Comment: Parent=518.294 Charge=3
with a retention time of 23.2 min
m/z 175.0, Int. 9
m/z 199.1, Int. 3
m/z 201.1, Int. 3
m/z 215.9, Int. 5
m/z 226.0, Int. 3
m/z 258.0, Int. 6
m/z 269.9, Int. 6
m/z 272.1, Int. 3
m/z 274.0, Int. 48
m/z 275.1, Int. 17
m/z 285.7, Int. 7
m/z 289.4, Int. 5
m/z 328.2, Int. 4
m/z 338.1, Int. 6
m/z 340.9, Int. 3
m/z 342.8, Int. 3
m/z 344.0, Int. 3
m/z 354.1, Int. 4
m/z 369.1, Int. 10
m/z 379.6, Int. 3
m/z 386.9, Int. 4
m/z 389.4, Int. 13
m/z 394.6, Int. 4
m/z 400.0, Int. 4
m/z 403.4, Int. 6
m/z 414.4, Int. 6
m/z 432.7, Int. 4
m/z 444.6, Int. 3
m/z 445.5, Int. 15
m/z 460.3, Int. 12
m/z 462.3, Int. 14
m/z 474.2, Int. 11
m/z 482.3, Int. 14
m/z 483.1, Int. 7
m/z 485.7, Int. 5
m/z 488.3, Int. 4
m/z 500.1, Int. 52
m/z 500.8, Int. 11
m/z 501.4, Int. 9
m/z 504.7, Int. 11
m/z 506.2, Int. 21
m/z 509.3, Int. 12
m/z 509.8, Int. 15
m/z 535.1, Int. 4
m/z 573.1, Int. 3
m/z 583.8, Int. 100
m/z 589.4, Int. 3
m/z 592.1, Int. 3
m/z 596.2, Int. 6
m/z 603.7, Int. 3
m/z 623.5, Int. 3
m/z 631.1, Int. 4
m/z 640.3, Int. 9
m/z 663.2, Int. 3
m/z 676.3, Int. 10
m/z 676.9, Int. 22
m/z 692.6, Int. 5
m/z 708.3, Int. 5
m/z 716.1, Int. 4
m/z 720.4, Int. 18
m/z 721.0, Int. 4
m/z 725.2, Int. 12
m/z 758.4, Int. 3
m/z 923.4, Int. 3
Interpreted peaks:
175.0 y1
201.1 b2
274.0 y2
389.4 y3
460.3 y4
462.3 b9(2+)
509.8 b10-H2O(2+)
583.8 y11(2+)
640.3 b13(2+)
676.9 y13(2+)
720.4 y14(2+)
Plausible peptides: {"ISSVPVKDPLGADVR": "99%"}
Bond coverage: 8 of 14 | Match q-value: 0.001 | Protein: Aconitase (can, Q9HMF1) | Protein positions: 461-475 | Measured neutral mass: 1551.860 Da

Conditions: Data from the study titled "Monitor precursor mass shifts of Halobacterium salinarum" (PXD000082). The study's record names Halobacterium salinarum and Homo sapiens. enzyme=trypsin. Instrument used: LTQ Orbitrap. Fragmentation used: CID. The fragment scans are low resolution (about ±0.5 m/z).